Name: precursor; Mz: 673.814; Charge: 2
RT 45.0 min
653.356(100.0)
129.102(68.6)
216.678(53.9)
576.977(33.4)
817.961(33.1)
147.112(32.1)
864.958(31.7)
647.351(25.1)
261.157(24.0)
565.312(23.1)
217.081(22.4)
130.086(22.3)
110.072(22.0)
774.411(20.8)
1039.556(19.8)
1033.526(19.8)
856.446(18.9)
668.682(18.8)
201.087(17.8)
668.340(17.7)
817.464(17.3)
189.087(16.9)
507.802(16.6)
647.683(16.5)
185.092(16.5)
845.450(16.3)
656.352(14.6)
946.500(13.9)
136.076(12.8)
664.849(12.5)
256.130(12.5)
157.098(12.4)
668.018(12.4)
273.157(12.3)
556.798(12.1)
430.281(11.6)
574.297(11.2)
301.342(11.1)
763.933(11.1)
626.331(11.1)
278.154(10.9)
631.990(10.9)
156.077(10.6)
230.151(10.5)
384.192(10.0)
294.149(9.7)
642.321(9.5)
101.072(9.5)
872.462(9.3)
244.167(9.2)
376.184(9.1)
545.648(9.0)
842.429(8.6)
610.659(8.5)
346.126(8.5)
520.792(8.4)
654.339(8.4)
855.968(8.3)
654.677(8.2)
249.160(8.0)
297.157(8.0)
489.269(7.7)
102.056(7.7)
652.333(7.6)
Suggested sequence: SEEEFVHIN[Deamidated]NK - good, 85% or SEEEFVHINN[Deamidated]K - speculative, 10%
The peaks do not settle the modification site.
Mods: deamidation on N9
Molecular formula: C58H87N15O22
Calculated mass: 1345.6150 Da
Explained intensity: 24%
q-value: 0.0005
From protein: Lysine--tRNA ligase (Kars1, Q99MN1)
Protein positions: 163-173
Taxon: Mus musculus
Observed mass: 1345.613 Da
Residues the ladder does not order: S1-E2, F5-V6
Interpreted peaks, assuming the first:
m/z 129.10: y1-H2O
m/z 147.11: y1
m/z 261.16: y2
m/z 217.08: b2
m/z 130.09: y1-NH3
m/z 110.07: imm H
m/z 189.09: a2
m/z 626.33: y5
m/z 872.46: y7
m/z 376.18: y3
m/z 346.13: b3
m/z 489.27: y4
m/z 102.06: imm E

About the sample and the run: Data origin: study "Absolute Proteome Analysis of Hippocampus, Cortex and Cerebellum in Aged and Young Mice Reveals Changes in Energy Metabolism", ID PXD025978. Sample organism: Mus musculus. Proteins were digested with trypsin. Fragmentation: HCD; instrument: Q Exactive HF.